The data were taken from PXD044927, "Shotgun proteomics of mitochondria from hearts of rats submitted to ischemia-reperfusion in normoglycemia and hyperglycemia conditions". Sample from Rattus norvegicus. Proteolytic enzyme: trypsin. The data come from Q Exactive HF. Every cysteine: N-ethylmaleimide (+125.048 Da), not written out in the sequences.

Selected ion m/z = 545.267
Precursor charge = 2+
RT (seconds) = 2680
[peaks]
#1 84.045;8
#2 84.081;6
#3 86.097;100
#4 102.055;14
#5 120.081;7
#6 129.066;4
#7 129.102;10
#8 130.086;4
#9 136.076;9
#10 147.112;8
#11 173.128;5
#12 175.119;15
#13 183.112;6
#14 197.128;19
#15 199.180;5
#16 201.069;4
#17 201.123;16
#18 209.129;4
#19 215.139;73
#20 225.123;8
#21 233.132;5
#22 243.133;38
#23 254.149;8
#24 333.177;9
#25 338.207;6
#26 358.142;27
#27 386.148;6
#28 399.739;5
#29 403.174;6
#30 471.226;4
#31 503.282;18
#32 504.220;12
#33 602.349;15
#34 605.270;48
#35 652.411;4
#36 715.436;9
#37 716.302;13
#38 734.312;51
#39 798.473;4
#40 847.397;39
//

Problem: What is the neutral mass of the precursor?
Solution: That works out to 1088.519 Da: (m/z − 1.00728) × 2.

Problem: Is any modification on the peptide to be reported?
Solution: No, nothing to report.

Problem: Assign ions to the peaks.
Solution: 175.119 y1, 403.174 y2, 504.220 y3, 605.270 y4, 734.312 y5, 847.397 y6, 243.133 b2, 386.148 y2-17, 716.302 y5-18, 225.123 b2-18, 338.207 b3-18, 102.055 a1, 215.139 a2, 84.045 immonium E-18, 86.097 immonium L/I

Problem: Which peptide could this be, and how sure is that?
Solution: ELLETTCR
Confidence: 0.99

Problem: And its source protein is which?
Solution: Acetyl-coenzyme A synthetase (Acss1, D3ZZN3), residues 138 to 145.

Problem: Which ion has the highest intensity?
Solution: The m/z 86.097 peak is immonium L/I, meaning the immonium ion of leucine or isoleucine.